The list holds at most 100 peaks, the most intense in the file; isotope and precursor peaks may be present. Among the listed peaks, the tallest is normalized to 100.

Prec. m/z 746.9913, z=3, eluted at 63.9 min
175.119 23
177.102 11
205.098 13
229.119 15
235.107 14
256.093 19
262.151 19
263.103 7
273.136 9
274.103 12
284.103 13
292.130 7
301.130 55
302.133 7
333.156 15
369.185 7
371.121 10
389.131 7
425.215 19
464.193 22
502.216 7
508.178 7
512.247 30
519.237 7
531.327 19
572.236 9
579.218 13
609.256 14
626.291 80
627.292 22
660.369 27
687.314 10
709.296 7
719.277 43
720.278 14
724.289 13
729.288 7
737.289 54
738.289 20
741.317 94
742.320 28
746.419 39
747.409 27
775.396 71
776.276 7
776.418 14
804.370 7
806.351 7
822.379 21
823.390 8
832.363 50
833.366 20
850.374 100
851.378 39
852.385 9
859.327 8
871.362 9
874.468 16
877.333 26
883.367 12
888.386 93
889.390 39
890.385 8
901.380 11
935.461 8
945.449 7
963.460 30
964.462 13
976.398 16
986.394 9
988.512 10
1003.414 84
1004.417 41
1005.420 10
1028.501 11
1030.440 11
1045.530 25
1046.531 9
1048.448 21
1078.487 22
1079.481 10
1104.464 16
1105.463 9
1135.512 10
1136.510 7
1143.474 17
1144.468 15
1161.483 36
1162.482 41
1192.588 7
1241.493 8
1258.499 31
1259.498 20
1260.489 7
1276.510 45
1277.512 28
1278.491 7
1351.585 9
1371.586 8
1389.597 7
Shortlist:
#1 YHYN[Deamidated]GTLLDGTDFDNSYSR (almost certain)
Modifications: deamidation on N4
Chemical formula: C98H135N25O36
Mass error: +0.9 ppm
Explained intensity: 73%
Residues whose order the peaks leave open: Y1-H2, G5-T6
Peaks accounted for: [(175.119, "y_1"), (229.119, "internal LD"), (235.107, "internal DF-CO"), (256.093, "internal N[Deamidated]GT-H2O"), (262.151, "y_2"), (263.103, "internal DF"), (273.136, "a_2"), (274.103, "internal N[Deamidated]GT"), (301.130, "b_2"), (302.133, "b_2 13C"), (389.131, "internal DGTD"), (425.215, "y_3"), (464.193, "b_3"), (512.247, "y_4"), (572.236, "y_10-H2O++"), (579.218, "b_4"), (626.291, "y_5"), (627.292, "y_5 13C"), (709.296, "a_6"), (719.277, "b_6-H2O"), (720.278, "b_6-H2O 13C"), (724.289, "y_6-NH3"), (737.289, "b_6"), (738.289, "b_6 13C"), (741.317, "y_6"), (742.320, "y_6 13C"), (822.379, "a_7"), (832.363, "b_7-H2O"), (833.366, "b_7-H2O 13C"), (850.374, "b_7"), (851.378, "b_7 13C"), (852.385, "b_7 13C2"), (871.362, "y_7-NH3"), (888.386, "y_7"), (889.390, "y_7 13C"), (935.461, "a_8"), (945.449, "b_8-H2O"), (963.460, "b_8"), (964.462, "b_8 13C"), (986.394, "y_8-NH3"), (1003.414, "y_8"), (1004.417, "y_8 13C"), (1005.420, "y_8 13C2"), (1078.487, "b_9"), (1079.481, "b_9 13C"), (1104.464, "y_9"), (1105.463, "y_9 13C"), (1135.512, "b_10"), (1136.510, "b_10 13C"), (1143.474, "y_10-H2O"), (1144.468, "y_10-H2O 13C"), (1161.483, "y_10"), (1162.482, "y_10 13C"), (1258.499, "y_11-H2O"), (1259.498, "y_11-H2O 13C"), (1276.510, "y_11"), (1277.512, "y_11 13C"), (1351.585, "b_12"), (1371.586, "y_12-H2O"), (1389.597, "y_12")]

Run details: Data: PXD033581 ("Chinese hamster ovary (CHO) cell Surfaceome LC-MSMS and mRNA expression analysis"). The sample was obtained from Cricetulus griseus. Recorded for this sample: strain: CHO cells; material: cells; extract: cell surface capture N-glycopeptides (biotin hydrazide, streptavidin, PNGaseF release). Enzyme: trypsin. Analysis was carried out on Q Exactive HF-X.